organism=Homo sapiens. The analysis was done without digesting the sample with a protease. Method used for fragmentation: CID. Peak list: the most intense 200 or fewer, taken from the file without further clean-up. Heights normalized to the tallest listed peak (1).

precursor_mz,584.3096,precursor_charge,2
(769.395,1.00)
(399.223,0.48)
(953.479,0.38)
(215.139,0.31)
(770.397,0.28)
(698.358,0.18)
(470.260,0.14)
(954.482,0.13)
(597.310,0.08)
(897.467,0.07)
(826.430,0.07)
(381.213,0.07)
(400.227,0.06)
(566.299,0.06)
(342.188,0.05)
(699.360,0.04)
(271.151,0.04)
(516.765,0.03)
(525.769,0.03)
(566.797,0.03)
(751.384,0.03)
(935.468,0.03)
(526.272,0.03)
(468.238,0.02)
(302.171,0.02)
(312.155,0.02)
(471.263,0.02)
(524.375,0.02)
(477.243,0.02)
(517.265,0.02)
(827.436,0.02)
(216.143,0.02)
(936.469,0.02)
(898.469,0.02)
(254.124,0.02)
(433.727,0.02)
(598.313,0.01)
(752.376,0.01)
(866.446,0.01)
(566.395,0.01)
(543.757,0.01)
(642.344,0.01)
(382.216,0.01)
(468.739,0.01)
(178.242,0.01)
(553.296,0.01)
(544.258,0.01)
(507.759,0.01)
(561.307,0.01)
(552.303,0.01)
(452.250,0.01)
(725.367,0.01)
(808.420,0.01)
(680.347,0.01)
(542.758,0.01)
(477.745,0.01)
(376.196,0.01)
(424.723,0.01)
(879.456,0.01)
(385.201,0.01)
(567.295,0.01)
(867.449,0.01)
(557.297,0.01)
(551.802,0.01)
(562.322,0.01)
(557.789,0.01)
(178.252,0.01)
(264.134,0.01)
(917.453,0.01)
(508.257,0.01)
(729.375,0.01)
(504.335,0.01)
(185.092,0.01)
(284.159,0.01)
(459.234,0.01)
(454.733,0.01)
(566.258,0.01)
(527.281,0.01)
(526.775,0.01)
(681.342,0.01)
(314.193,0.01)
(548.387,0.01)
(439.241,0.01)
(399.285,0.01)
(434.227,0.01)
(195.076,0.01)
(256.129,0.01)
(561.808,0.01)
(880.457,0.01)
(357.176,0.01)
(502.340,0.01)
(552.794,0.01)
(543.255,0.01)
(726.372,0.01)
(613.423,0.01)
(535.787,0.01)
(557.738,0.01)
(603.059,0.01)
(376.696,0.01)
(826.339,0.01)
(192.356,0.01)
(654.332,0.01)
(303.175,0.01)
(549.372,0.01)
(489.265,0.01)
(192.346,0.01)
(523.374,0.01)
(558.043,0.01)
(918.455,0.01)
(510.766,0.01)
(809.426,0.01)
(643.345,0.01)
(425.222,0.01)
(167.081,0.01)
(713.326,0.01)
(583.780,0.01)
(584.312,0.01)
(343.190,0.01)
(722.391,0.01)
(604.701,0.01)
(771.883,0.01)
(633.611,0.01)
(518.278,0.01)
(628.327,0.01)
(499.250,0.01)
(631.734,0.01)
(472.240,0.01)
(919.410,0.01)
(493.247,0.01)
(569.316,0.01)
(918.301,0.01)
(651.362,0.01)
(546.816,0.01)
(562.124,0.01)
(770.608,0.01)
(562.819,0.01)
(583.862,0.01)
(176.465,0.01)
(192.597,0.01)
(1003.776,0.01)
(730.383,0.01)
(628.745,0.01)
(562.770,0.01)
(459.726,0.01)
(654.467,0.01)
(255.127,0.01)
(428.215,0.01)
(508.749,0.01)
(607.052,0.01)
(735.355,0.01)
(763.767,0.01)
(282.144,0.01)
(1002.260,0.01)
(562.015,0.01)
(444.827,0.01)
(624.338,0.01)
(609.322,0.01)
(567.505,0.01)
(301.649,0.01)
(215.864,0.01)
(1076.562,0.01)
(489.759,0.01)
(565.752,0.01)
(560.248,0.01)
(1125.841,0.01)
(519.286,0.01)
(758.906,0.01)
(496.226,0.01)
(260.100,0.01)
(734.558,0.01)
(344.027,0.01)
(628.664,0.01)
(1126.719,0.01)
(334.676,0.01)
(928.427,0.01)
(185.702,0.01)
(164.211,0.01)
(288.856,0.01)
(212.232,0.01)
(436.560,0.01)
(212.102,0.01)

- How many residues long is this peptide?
  The peptide is 12 residues long.

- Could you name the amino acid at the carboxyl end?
  Valine, V.

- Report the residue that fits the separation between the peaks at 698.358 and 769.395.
  Observed 71.037, residue mass 71.037, matched to alanine (A).

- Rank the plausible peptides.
  NRAPSATAPSPV (prob. 99%)

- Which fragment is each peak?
  215.139: y2
302.171: y3
399.223: y4
470.260: y5
642.344: y7
729.375: y8
826.430: y9
897.467: y10
271.151: b2
342.188: b3
439.241: b4
597.310: b6
698.358: b7
769.395: b8
385.201: b8++
866.446: b9
433.727: b9++
953.479: b10
477.243: b10++
525.769: b11++
284.159: y3-H2O
381.213: y4-H2O
452.250: y5-H2O
553.296: y6-H2O
624.338: y7-H2O
808.420: y9-H2O
879.456: y10-H2O
518.278: y11-H2O++
254.124: b2-NH3
680.347: b7-H2O
751.384: b8-H2O
376.196: b8-H2O++
424.723: b9-H2O++
935.468: b10-H2O
468.238: b10-H2O++
516.765: b11-H2O++
314.193: a3
569.316: a6
584.312: precursor++
167.081: internal PS-H2O
185.092: internal PS
256.129: internal APS
264.134: internal PSP-H2O
282.144: internal PSP
357.176: internal PSAT
428.215: internal PSATA
216.143: y2 isotope
255.127: b2-NH3 isotope
303.175: y3 isotope
343.190: b3 isotope
376.696: b8-H2O++ isotope
382.216: y4-H2O isotope
400.227: y4 isotope
425.222: b9-H2O++ isotope
434.227: b9++ isotope
468.739: b10-H2O++ isotope
471.263: y5 isotope
477.745: b10++ isotope
517.265: b11-H2O++ isotope
526.272: b11++ isotope
526.775: b11++ 2nd isotope
527.281: b11++ 3rd isotope
598.313: b6 isotope
643.345: y7 isotope
699.360: b7 isotope
730.383: y8 isotope
770.397: b8 isotope
809.426: y9-H2O isotope
827.436: y9 isotope
867.449: b9 isotope
880.457: y10-H2O isotope
898.469: y10 isotope
936.469: b10-H2O isotope
954.482: b10 isotope

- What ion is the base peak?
  m/z 769.395 is b8: the first 8 residues (NRAPSATA), charge 1+.

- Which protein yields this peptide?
  Programmed cell death 6-interacting protein (PDCD6IP, Q8WUM4), residues 766 to 777.